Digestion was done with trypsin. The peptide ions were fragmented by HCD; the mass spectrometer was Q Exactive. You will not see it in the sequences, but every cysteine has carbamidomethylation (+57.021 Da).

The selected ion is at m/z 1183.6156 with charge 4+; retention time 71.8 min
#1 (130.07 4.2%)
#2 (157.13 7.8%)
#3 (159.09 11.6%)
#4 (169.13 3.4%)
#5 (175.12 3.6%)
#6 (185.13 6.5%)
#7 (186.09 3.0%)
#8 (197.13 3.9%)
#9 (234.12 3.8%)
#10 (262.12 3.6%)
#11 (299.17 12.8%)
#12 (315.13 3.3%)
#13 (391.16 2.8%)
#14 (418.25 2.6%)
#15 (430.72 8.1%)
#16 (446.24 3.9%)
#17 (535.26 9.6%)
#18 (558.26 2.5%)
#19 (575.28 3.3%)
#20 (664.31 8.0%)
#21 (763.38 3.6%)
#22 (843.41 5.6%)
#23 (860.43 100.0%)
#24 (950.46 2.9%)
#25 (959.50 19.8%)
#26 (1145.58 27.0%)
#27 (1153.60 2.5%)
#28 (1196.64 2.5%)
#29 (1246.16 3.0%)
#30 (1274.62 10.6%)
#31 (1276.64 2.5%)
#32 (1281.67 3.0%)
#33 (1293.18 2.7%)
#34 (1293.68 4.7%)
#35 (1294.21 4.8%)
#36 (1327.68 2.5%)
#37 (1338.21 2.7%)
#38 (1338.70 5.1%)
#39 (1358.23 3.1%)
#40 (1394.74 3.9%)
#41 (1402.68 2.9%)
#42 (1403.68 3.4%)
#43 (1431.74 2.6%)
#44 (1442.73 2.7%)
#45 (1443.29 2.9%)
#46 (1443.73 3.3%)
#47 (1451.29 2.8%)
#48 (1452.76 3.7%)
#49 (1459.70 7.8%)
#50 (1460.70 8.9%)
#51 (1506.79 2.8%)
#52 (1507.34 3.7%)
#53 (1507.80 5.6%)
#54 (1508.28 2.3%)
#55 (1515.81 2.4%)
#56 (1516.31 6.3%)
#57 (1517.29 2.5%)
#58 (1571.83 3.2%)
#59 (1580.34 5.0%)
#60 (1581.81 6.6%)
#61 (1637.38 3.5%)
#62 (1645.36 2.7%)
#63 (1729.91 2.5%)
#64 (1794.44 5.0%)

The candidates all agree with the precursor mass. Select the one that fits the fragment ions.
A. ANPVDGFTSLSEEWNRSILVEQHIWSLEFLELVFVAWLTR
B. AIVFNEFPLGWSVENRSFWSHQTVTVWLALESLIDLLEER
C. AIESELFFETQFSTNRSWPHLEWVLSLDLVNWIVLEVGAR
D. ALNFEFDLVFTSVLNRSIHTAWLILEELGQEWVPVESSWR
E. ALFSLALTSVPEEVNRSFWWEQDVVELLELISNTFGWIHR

D, sequence ALNFEFDLVFTSVLNRSIHTAWLILEELGQEWVPVESSWR. Totals of matched b and y ions: 3 for A, 3 for B, 3 for C, 22 for D and 4 for E.

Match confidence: 99%
Interpreted peaks: {"157.13": "a2", "159.09": "Imm-W", "169.13": "internal VP-CO", "175.12": "y1", "185.13": "b2", "186.09": "internal GQ", "197.13": "internal VP", "234.12": "internal NF-CO", "262.12": "internal NF", "299.17": "b3", "315.13": "internal GQE", "391.16": "internal NFE", "418.25": "a4", "430.72": "y7++", "446.24": "b4", "535.26": "y4", "558.26": "b5-NH3", "575.28": "b5", "664.31": "y5", "763.38": "y6", "843.41": "y7-NH3", "860.43": "y7", "950.46": "b8", "959.50": "y8", "1145.58": "y9", "1274.62": "y10", "1281.67": "b22++", "1338.21": "b23++", "1394.74": "b24++", "1402.68": "y11", "1403.68": "y11 13C", "1451.29": "b25++", "1459.70": "y12", "1460.70": "y12 13C", "1515.81": "b26++", "1516.31": "b26++ 13C", "1571.83": "b27-NH3++", "1580.34": "b27++"}